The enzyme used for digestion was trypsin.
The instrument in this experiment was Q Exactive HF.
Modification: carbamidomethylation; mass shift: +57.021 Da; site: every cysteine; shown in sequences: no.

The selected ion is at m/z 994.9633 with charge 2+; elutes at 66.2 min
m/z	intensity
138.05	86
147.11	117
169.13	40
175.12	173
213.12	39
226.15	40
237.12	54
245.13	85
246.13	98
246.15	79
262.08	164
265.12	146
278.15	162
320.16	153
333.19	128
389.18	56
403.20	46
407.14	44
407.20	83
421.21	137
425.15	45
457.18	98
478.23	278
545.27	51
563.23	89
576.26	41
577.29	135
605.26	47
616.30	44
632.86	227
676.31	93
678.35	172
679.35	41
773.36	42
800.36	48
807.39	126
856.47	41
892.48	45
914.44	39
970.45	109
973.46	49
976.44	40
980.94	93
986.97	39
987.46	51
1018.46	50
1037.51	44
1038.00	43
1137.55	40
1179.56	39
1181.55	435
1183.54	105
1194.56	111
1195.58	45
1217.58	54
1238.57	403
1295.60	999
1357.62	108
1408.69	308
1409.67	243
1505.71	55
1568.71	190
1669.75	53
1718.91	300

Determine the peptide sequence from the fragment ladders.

Precursor at m/z 994.9633 and 2+, hence neutral mass 1987.912 Da.

y ions, from the C-terminus, starting at water plus a proton (19.018):
y1 147.11: +128.09 = K
y2 278.15: +131.04 = M
y3 407.20: +129.05 = E
y4 478.23: +71.03 = A
y5 577.29: +99.06 = V
y6 678.35: +101.06 = T
y7 807.39: +129.04 = E
y8 970.45: +163.06 = Y
y10 1181.55: +211.10 = a mass that would fit N + P
y11 1238.57: +57.02 = G
y12 1295.60: +57.03 = G
y13 1408.69: +113.09 = L/I
y14 1568.71: +160.02 = C(+57.02)
y15 1669.75: +101.04 = T
Spacing between the final y ion and MH+: 319.17 = a mass that would fit R + Y

b ions in order from the N-terminus, measured from a proton (1.007):
b 320.16: +319.15 = a mass that would fit R + Y
b 421.21: +101.05 = T

Result: <gap 319.15>TCLGG<gap 211.10>YETVAEMK, incomplete where a mass is shown. Leu and Ile weigh the same, so both are written L.

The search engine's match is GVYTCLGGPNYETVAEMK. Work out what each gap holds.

Gap 319.15 -> GVY (319.153)
Gap 211.10 -> PN (211.096)
Peptide mass: 1987.902 Da (calculated).

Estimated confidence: confident
Ions assigned:
1295.60 → y12
1181.55 → y10
1238.57 → y11
1408.69 → y13
478.23 → y4
1568.71 → y14
678.35 → y6
262.08 → internal TC
278.15 → y2
320.16 → b3
265.12 → internal YT
421.21 → b4
577.29 → y5
807.39 → y7
147.11 → y1
970.45 → y8
676.31 → b6-H2O
563.23 → b5-H2O
407.20 → y3
389.18 → y3-H2O
237.12 → internal YT-CO
1669.75 → y15
605.26 → internal PNYET
403.20 → b4-H2O
425.15 → internal YTC
407.14 → internal YTC-H2O